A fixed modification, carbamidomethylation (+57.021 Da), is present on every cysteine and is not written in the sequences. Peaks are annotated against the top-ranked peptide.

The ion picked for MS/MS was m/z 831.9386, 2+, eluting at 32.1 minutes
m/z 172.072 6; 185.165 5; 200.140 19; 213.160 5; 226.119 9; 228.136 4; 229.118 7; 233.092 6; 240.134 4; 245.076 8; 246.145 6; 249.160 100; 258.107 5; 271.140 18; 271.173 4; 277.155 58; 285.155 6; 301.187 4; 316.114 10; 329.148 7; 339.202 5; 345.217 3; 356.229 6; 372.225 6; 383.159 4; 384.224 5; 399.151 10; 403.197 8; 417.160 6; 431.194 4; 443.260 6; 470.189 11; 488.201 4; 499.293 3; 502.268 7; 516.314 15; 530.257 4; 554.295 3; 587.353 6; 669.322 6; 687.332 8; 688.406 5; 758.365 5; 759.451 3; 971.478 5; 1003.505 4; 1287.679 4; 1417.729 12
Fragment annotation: 246.145 y2+, 516.314 y5+, 587.353 y6+, 688.406 y7+, 1003.505 y10+, 277.155 b2+, 1417.729 b14+, 228.136 y2-H2O+, 229.118 y2-NH3+, 499.293 y5-NH3+, 530.257 b5-NH3+, 758.365 b7-NH3+, 249.160 a2+, 172.072 internal GN, 185.165 internal LV-CO, 200.140 internal AK, 213.160 internal LV, 245.076 internal DE, 271.140 internal VGN, 285.155 internal GNI, 301.187 internal TAK, 316.114 internal DEA, 372.225 internal ATAK, 384.224 internal LVGN, 417.160 internal DEAT
Top candidate: YLVGNIDEATAKAANL
Reliability: 0.99
Modified residues: none; Chemical formula: C73H119N19O25; Monoisotopic mass: 1661.8625 Da; Mass error: +0.1 ppm; Share of listed intensity explained: 71%; Cleavages seen: 6 of 15; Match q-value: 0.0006; Precursor neutral mass: 1661.863 Da; Order not shown by the fragments: Y1-L2, V3-I6, D7-A9, K12-A14, N15-L16

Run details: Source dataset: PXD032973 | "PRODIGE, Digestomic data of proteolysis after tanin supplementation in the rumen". The sample was taken from Medicago x varia. Note that the peptides were measured with no protease digestion.